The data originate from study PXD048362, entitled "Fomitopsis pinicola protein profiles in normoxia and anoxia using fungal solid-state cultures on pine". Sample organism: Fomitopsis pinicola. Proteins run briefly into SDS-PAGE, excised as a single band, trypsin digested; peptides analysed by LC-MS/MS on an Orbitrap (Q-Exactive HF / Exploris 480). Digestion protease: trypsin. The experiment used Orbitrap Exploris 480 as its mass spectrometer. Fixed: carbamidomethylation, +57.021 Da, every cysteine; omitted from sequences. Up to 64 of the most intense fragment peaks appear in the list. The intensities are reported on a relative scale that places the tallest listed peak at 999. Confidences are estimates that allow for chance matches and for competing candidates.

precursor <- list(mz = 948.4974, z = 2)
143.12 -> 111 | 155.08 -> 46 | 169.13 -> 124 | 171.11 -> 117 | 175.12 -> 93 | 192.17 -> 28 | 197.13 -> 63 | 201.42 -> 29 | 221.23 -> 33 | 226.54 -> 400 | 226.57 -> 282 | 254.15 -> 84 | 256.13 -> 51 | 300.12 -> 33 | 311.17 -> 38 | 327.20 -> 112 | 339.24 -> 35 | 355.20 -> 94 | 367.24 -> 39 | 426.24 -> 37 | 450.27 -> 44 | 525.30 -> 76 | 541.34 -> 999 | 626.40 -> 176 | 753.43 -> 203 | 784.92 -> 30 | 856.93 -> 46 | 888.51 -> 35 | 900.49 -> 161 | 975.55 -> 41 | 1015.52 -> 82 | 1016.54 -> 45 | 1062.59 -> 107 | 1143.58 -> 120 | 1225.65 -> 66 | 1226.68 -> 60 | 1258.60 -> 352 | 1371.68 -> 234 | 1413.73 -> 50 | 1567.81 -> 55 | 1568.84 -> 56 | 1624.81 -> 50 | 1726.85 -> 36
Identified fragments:
541.34  y5
1258.60  y11
1371.68  y12
753.43  b8
900.49  y8
169.13  internal-PV-CO
1143.58  b11
171.11  b2
143.12  a2
355.20  internal-VTGP
175.12  y1
254.15  b3-H2O
1015.52  y9
525.30  b6
197.13  internal-PV
1567.81  y14
256.13  internal-TGP
1624.81  y15
155.08  internal-GP
367.24  internal-GPVI
311.17  b4-H2O
426.24  b5
Putative peptide: AVTGPVIDQDFPDPGLVR
Confidence: 99%
Lower-ranked matches: none
Molecular formula: C85H134N22O27; Theoretical neutral mass: 1894.9789 Da; Precursor mass error: +0.7 ppm; Cleavages seen: 12 of 17; From protein: Arabinanase/levansucrase/invertase (FOMPIDRAFT_160667, S8EER9); Neutral mass: 1894.980 Da; Order taken from the database: A1-V2, P12-D13, P14-V17